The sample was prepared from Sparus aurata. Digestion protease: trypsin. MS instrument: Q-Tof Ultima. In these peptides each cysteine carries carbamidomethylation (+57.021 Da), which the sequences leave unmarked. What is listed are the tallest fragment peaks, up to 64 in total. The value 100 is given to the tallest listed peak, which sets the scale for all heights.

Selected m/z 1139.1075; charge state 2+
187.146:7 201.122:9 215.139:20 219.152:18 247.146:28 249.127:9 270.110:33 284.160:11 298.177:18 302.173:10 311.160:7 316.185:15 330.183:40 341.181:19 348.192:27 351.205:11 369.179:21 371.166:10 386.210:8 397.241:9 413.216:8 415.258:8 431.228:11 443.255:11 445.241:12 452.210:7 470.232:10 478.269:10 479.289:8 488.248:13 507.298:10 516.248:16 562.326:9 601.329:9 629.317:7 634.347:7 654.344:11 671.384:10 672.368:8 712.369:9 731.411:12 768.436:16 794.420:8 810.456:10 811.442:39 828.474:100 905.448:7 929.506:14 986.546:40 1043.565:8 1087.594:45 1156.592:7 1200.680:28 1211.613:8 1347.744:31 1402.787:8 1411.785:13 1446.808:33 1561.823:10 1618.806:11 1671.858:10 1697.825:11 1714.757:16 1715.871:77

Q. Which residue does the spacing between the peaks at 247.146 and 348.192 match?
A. Taking the difference yields 101.046, in agreement with threonine (T), residue mass 101.048.

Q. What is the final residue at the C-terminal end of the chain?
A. Arginine, R.

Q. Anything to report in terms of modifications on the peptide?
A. The answer is no.

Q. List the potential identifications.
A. FVTLTPGDVFLTGTPPGVGVFR, 99%

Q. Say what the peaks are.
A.
- 478.269: y4+
- 731.411: y7+
- 828.474: y8+
- 929.506: y9+
- 986.546: y10+
- 1087.594: y11+
- 1200.680: y12+
- 1347.744: y13+
- 1446.808: y14+
- 1561.823: y15+
- 247.146: b2+
- 348.192: b3+
- 562.326: b5+
- 811.442: y8-NH3+
- 330.183: b3-H2O+
- 219.152: a2+
- 187.146: internal-TL-CO
- 201.122: internal-VT
- 215.139: internal-TL
- 270.110: internal-PGD
- 298.177: internal-TLT-H2O
- 316.185: internal-TLT
- 351.205: internal-PPGV
- 369.179: internal-PGDV
- 415.258: internal-VTLT
- 516.248: internal-PGDVF

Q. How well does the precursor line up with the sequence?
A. Since the calculated m/z is 1139.1175, the error works out to -8.8 ppm.

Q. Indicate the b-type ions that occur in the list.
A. b2, b3 and b5.